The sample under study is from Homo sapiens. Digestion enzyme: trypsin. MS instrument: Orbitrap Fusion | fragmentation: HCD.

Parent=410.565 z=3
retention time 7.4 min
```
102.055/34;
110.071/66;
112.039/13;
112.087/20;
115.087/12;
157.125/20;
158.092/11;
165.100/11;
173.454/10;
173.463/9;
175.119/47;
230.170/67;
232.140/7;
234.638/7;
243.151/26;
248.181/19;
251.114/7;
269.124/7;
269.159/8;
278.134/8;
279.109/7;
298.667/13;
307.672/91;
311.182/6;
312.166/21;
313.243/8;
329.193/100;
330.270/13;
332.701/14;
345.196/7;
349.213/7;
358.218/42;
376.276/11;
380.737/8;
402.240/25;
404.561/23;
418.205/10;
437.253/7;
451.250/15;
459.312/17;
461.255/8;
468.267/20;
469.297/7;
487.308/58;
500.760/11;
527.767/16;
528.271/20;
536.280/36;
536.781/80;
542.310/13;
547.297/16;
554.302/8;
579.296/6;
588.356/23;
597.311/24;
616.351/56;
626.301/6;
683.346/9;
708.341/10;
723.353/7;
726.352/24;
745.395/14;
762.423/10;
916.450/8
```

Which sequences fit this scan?
[+42.0106]-SK[+229.1629]EERPGR, probability 99%

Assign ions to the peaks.
175.119 [y1], 232.140 [y2], 329.193 [y3], 165.100 [y3++], 243.151 [y4++], 307.672 [y5++], 487.308 [b2], 616.351 [b3], 745.395 [b4], 451.250 [b5++], 158.092 [y1-NH3], 311.182 [y3-H2O], 312.166 [y3-NH3], 468.267 [y4-NH3], 234.638 [y4-NH3++], 597.311 [y5-NH3], 298.667 [y5-H2O++], 726.352 [y6-NH3], 542.310 [y7-NH3++], 469.297 [b2-H2O], 102.055 [a1], 459.312 [a2], 588.356 [a3], 404.561 [p-H2O+++], 112.087 [imm(R-NH3)], 230.170 [cleaved tag]

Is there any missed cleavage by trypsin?
Yes: after K2 (1 in all).